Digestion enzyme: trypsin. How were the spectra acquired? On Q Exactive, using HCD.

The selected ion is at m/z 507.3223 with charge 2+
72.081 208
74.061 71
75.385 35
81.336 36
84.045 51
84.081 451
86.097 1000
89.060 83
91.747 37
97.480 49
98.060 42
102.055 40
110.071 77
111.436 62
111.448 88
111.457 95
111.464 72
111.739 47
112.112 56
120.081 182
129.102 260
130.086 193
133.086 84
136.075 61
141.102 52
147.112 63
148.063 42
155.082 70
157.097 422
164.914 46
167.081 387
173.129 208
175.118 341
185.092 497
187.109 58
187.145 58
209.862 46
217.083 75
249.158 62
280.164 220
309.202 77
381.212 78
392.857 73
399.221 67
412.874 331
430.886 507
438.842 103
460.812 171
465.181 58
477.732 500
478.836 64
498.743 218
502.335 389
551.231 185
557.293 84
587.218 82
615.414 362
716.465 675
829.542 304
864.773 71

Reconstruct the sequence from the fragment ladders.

The precursor's neutral mass is 1012.630 Da, given m/z 507.3223 and charge 2+.

y ions, from the C-terminus, starting at water plus a proton (19.018):
y1 175.118: +156.100 = R
y 502.335: +327.217 = a gap of unknown composition
y 615.414: +113.079 = L/I
y 716.465: +101.051 = T
y 829.542: +113.077 = L/I
The gap from the last y ion to the whole peptide (MH+) is 184.10, which corresponds to perhaps P + S (order unknown)

Beginning at a proton (1.007), read the b ions from the N-terminus:
b1 98.060: +97.053 = a gap consistent with P
b2 185.092: +87.032 = S
b4 399.221: +214.129 = perhaps L/I + T (order unknown)

Result: <97.053>SLTL<327.217>R, incomplete where a mass is shown. Leu and Ile weigh the same, so both are written L.

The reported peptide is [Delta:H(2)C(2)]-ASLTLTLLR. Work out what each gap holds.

97.053 = [Delta:H(2)C(2)]-A (calculated 97.053)
327.217 = TLL (calculated 327.216)
Its calculated mass is 1012.628 Da, and the precursor gives 1012.630.

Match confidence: fairly confident
Assignments: 74.061 [immonium T] | 86.097 [immonium L/I] | 98.060 [b1] | 157.097 [a2] | 167.081 [b2-H2O] | 175.118 [y1] | 185.092 [b2] | 280.164 [b3-H2O] | 381.212 [b4-H2O] | 399.221 [b4] | 502.335 [y4] | 615.414 [y5] | 716.465 [y6] | 829.542 [y7]